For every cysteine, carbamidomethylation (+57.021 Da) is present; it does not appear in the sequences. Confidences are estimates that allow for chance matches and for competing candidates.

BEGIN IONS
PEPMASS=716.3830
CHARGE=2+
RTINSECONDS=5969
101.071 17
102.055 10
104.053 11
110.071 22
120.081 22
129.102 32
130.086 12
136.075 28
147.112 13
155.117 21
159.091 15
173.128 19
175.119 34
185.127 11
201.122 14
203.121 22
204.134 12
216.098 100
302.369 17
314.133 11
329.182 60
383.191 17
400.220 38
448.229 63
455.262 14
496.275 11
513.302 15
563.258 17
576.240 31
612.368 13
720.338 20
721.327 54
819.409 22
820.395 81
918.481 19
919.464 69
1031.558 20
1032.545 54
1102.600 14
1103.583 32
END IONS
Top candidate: TNLALVVGTN[Deamidated]SWR, probability 0.99
PTMs: deamidation on N10
Error: -0.2 ppm
Matched intensity: 62%
Bonds covered: 9 of 12
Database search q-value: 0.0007
Order not shown by the fragments: T1-N2, G8-T9, S11-W12
What each peak is:
* 159.091 = immonium W
* 175.119 = y1
* 185.127 = int(LA)
* 216.098 = b2
* 329.182 = b3
* 383.191 = b4-NH3
* 400.220 = b4
* 448.229 = y3
* 496.275 = b5-NH3
* 513.302 = b5
* 563.258 = y4
* 612.368 = b6
* 721.327 = y6
* 820.395 = y7
* 919.464 = y8
* 1032.545 = y9
* 1103.583 = y10

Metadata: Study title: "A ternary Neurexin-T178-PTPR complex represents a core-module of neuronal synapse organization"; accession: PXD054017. Organisms in this study: Mus musculus and Rattus norvegicus. Enzyme: trypsin. Tandem mass spectra were obtained by HCD.